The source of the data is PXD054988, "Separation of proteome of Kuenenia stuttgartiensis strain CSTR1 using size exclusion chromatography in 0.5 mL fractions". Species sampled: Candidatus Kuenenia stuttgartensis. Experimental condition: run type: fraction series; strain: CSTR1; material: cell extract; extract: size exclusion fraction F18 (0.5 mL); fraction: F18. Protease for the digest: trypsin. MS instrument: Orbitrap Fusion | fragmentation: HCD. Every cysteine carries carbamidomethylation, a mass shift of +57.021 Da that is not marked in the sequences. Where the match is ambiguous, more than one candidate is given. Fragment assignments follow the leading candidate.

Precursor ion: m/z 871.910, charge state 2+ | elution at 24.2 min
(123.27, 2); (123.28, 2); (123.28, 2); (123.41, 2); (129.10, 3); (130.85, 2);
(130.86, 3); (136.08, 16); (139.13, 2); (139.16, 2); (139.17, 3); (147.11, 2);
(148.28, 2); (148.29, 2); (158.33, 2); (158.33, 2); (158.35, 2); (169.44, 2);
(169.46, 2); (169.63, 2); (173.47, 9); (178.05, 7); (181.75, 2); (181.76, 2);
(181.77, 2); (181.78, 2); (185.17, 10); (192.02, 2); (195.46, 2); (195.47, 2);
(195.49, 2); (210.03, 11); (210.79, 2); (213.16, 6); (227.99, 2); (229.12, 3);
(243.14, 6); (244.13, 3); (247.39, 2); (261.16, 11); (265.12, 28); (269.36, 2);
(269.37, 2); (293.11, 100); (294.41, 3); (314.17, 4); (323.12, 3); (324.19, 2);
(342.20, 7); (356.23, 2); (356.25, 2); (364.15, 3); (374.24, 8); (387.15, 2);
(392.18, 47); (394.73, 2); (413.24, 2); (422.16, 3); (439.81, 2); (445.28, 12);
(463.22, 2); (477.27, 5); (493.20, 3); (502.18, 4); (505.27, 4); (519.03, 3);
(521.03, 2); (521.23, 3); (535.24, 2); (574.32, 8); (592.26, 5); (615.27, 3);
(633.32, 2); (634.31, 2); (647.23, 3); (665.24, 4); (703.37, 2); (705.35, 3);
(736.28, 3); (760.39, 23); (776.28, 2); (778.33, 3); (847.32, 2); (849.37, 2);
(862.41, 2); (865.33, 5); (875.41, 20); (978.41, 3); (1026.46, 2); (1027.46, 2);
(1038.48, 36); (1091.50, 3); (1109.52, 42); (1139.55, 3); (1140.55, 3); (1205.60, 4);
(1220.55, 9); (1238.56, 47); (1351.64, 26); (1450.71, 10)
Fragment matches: 129.10 is y1-H2O, 136.08 is immonium Y, 147.11 is y1, 185.17 is internal-VI-CO, 213.16 is internal-VI, 229.12 is internal-EV, 243.14 is internal-IE, 244.13 is y2-NH3, 261.16 is y2, 265.12 is a2, 293.11 is b2, 314.17 is internal-IEA, 324.19 is internal-EVI-H2O, 342.20 is internal-EVI, 364.15 is internal-EAY, 374.24 is y3, 387.15 is internal-GEEA, 392.18 is b3, 413.24 is internal-VIEA, 445.28 is y4, 477.27 is a4, 505.27 is b4, 574.32 is y5, 634.31 is b5, 703.37 is y6, 705.35 is b6, 760.39 is y7, 875.41 is y8, 1038.48 is y9, 1091.50 is y10-H2O, 1109.52 is y10, 1220.55 is y11-H2O, 1238.56 is y11, 1351.64 is y12, 1450.71 is y13
Suggested sequence: YEVIEAYDGEEALNK
Conf.: high
Modified residues: none
Formula: C77H115N17O29
Intensity explained: 74%
Bonds covered: 13 of 14
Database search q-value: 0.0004
Measured neutral mass: 1741.805 Da
Residues the ladder does not order: Y1-E2